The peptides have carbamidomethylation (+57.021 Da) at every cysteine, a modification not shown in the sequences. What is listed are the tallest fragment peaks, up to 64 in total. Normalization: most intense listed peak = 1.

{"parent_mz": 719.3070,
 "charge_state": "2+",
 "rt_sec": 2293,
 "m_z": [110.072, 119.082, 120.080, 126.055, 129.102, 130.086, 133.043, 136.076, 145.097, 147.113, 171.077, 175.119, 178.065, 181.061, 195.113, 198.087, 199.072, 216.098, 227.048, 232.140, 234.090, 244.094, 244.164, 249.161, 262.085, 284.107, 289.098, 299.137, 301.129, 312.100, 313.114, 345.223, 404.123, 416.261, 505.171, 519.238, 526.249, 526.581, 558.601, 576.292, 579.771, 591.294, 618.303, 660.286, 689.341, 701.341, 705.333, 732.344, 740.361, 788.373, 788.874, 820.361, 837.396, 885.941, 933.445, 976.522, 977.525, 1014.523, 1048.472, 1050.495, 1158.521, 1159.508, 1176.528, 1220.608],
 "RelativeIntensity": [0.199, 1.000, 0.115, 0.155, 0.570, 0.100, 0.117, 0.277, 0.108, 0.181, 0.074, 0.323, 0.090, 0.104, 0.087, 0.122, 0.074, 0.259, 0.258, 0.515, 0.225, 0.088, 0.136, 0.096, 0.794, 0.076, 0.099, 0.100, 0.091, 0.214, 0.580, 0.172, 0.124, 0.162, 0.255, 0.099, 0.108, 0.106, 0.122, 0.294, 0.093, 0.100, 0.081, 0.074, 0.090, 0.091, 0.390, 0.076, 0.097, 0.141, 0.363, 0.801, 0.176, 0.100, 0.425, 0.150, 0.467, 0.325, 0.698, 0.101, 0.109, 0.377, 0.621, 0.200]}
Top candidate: TCQDIDECALGR
Assignment confidence: 99%
Modified residues: only the fixed ones
Theoretical neutral mass: 1436.6024 Da
Mass error: -2.1 ppm
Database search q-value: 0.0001
Protein: Hemicentin-1 (HMCN1, Q96RW7)
Observed mass: 1436.599 Da
Assigned peaks: {"133.04": "imm C(cam)", "175.12": "y1", "216.10": "int(QD-CO)", "232.14": "y2", "234.09": "a2", "244.09": "int(QD)", "262.09": "b2", "289.10": "int(CQ)", "345.22": "y3", "404.12": "int(CQD)", "416.26": "y4", "505.17": "b4", "576.29": "y5", "705.33": "y6", "820.36": "y7", "933.45": "y8", "1048.47": "y9", "1158.52": "y10-H2O", "1159.51": "y10-NH3", "1176.53": "y10"}

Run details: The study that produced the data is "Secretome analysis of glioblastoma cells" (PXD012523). This sample is of Homo sapiens origin. The study asks which proteins glioblastoma cells secrete under hypoxia in a PERK-dependent way. Conditioned serum-free media from LN308 cells were collected after 72 h under hypoxia or normoxia, with or without the PERK inhibitor GSK2606414, and analysed by label-free shotgun proteomics. Conditions of this sample: strain: LN308 glioblastoma cell line; material: conditioned medium (secretome); medium: serum-free DMEM; extract: ethanol-precipitated proteins, tryptic digest. For digestion, trypsin was used. Which instrument and fragmentation? Q Exactive and HCD.